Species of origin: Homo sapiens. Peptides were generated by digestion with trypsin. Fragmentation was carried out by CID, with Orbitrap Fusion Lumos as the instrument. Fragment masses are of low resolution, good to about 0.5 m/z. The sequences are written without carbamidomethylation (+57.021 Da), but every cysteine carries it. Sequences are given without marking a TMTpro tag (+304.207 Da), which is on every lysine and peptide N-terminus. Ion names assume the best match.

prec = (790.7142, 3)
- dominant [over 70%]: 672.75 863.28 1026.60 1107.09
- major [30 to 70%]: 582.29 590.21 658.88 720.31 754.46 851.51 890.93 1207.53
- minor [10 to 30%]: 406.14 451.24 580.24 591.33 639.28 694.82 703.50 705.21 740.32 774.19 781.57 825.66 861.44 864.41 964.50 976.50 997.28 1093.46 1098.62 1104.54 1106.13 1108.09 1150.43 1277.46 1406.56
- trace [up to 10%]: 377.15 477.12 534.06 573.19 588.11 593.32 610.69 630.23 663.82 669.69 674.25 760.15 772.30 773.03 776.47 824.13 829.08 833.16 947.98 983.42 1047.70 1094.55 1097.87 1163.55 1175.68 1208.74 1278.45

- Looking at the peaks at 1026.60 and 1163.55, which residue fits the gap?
  The spacing of 136.95 matches histidine (H), whose residue mass is 137.06.

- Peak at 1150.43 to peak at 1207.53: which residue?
  The observed gap, 57.10, agrees with the residue mass of glycine (G), 57.02.

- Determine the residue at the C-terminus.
  R, that is, arginine.

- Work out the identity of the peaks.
  * 377.15 = y3
* 590.21 = y5
* 705.21 = y6
* 863.28 = y8
* 1026.60 = y9
* 1163.55 = y10
* 582.29 = y10(2+)
* 610.69 = y11(2+)
* 1277.46 = y12
* 639.28 = y12(2+)
* 1406.56 = y13
* 760.15 = y14(2+)
* 825.66 = y15(2+)
* 983.42 = y18(2+)
* 406.14 = b1
* 720.31 = b4
* 851.51 = b5
* 964.50 = b6
* 1093.46 = b7
* 1150.43 = b8
* 1207.53 = b9
* 672.75 = b10(2+)
* 754.46 = b11(2+)
* 947.98 = b15(2+)
* 997.28 = b16(2+)
* 1098.62 = b18(2+)
* 630.23 = y12-H2O(2+)
* 694.82 = y13-H2O(2+)
* 663.82 = b10-H2O(2+)
* 864.41 = y8 iso1
* 1094.55 = b7 iso1
* 1278.45 = y12 iso1

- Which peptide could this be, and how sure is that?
  TGQEMIEGGHYASDNVTTR (99%)